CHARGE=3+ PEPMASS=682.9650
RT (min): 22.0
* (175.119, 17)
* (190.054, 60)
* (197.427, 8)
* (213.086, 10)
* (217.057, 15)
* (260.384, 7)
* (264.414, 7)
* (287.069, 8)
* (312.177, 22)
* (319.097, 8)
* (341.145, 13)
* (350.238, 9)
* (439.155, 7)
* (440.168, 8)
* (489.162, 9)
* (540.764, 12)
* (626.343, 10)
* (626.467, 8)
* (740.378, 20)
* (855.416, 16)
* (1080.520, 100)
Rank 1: (+42.01)-M(+15.99)ETSASSSQPQDNSQVHR, probability 0.90
Molecular formula: C79H127N27O35S; Theoretical neutral mass: 2045.8709 Da; Precursor mass error: +1.1 ppm; Explained intensity: 77%; Cleavages seen: 8 of 17; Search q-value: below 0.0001; Species: Homo sapiens; Observed mass: 2045.873 Da
Peak annotations: 175.119 (y1); 190.054 (b1); 312.177 (y2); 319.097 (b2); 341.145 (int(PQD)); 489.162 (b4-H2O); 540.764 (y9(2+)); 626.343 (y5); 740.378 (y6); 855.416 (y7); 1080.520 (y9)

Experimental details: In terms of species, the sample is from Homo sapiens. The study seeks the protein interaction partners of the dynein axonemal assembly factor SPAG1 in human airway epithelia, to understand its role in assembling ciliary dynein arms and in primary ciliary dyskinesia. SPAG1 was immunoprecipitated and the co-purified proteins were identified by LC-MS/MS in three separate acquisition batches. For digestion, trypsin was used. Peptides were fragmented with HCD and the spectra were recorded on Q Exactive HF.